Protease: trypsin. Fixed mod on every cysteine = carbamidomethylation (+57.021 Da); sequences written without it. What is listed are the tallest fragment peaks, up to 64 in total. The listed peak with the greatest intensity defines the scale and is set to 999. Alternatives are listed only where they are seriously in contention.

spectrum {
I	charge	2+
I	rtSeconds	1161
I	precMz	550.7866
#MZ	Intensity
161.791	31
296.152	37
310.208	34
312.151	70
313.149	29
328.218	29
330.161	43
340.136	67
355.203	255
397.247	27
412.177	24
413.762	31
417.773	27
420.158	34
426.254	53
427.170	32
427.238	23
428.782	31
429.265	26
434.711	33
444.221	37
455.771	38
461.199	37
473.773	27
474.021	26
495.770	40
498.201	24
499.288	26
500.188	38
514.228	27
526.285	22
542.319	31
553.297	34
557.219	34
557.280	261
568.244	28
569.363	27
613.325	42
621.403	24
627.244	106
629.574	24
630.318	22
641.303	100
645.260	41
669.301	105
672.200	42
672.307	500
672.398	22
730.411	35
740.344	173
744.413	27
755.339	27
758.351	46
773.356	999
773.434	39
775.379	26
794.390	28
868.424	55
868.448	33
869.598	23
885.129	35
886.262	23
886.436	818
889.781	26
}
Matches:
- TIITDMAHAK (confidence 0.99)
PTMs: none
Calculated mass: 1099.5696 Da
Mass error: -9.9 ppm
Share of listed intensity explained: 63%
Cleavages seen: 5 of 9
Residues whose order the peaks leave open: T1-I2, M6-A7, H8-K10
Fragment ions: y7 773.36 | y8 886.44 | y6 672.31 | y5 557.28 | y3 355.20 | int. ITD-18 312.15 | y8-18 868.42 | int. ITD 330.16 | int. ITDM 461.20 | b3-18 310.21 | y8-18^2 434.71 | b3 328.22 | y7-18 755.34 | b4 429.27 | b5-18 526.29